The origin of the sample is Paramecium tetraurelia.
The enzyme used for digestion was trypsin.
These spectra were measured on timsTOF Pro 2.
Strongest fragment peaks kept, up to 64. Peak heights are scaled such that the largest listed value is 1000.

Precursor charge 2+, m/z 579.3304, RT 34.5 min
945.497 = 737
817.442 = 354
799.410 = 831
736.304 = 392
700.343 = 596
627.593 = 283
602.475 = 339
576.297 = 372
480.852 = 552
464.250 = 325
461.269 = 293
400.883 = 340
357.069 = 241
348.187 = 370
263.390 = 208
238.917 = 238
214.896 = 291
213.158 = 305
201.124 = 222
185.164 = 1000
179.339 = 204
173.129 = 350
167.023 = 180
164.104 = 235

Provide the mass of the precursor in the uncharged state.
A neutral mass of 1156.646 Da follows from (m/z − 1.00728) × 2.

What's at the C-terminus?
K = lysine.

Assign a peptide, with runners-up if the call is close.
LVQQIDISNK - very strong, 99%

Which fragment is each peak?
185.164: a2, 945.497: y8, 576.297: y5, 348.187: y3, 817.442: y7, 173.129: int(IS-CO), 464.250: y8-H2O^2, 213.158: b2, 461.269: y4, 201.124: int(IS)

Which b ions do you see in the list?
b2.

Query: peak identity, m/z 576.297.
m/z 576.297 is assigned as y5, that is, the last 5 residues (DISNK), charge 1+.